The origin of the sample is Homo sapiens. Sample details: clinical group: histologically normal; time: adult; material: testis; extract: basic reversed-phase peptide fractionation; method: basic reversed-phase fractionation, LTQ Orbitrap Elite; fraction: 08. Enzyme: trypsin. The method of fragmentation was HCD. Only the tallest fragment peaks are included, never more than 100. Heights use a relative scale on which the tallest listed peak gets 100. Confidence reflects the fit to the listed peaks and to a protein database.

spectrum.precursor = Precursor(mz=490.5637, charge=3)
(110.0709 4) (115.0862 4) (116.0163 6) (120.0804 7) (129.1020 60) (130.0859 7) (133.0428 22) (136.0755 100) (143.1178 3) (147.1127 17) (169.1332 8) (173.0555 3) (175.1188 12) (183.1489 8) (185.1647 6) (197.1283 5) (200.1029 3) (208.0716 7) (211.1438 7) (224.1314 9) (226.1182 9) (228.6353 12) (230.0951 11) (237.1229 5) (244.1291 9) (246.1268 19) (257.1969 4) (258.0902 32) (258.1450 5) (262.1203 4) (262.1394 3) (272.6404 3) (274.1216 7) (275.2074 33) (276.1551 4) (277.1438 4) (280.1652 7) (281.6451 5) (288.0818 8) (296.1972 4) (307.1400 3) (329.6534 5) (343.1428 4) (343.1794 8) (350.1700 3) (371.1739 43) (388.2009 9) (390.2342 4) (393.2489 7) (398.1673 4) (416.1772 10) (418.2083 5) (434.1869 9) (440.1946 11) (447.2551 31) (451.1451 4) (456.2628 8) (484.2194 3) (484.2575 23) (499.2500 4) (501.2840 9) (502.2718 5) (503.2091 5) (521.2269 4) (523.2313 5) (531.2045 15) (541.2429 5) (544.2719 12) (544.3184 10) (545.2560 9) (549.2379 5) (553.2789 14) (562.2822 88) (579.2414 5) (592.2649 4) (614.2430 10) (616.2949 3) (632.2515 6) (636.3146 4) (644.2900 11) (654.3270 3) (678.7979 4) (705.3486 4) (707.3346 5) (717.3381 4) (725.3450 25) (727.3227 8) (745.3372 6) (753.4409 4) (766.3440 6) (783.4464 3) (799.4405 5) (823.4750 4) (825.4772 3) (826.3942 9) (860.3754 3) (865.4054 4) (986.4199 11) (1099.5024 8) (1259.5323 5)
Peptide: LPC[Carbamidomethyl]IC[Carbamidomethyl]TYN[Deamidated]GDKK
Confidence: 99%
Elemental formula: C62H100N16O21S2 | Theoretical neutral mass: 1468.6690 Da | Precursor mass error: +0.2 ppm | Matched intensity: 70% | Protein: Striatin-3 (STRN3, Q13033) | Residues: 619-630 | Residues whose order the peaks leave open: none
Annotated peaks: y1+ = 147.1127; y2+ = 275.2074; y3+ = 390.2342; y4+ = 447.2551; y4++ = 224.1314; y5+ = 562.2822; y5++ = 281.6451; y6+ = 725.3450; y7+ = 826.3942; y8+ = 986.4199; y9+ = 1099.5024; y10+ = 1259.5323; y11++ = 678.7979; b2+ = 211.1438; b3+ = 371.1739; b4+ = 484.2575; b5+ = 644.2900; b6+ = 745.3372; y1-H2O+ = 129.1020; y1-NH3+ = 130.0859; y2-H2O+ = 257.1969; y5-H2O+ = 544.2719; y5-NH3+ = 545.2560; y5-H2O++ = 272.6404; y6-H2O+ = 707.3346; b6-H2O+ = 727.3227; a2+ = 183.1489; a3+ = 343.1794; a4+ = 456.2628; a5+ = 616.2949; a6+ = 717.3381; internal N[Deamidated]G = 173.0555; internal PC[Carbamidomethyl]-CO = 230.0951; internal DK = 244.1291; internal C[Carbamidomethyl]I-CO = 246.1268; internal PC[Carbamidomethyl] = 258.0902; internal C[Carbamidomethyl]I = 274.1216; internal N[Deamidated]GD = 288.0818; internal N[Deamidated]GDK = 416.1772; internal YN[Deamidated]GD = 451.1451; internal PC[Carbamidomethyl]IC[Carbamidomethyl] = 531.2045; internal PC[Carbamidomethyl]IC[Carbamidomethyl]T = 632.2515; Imm-C(cam) = 133.0428; Imm-Y = 136.0755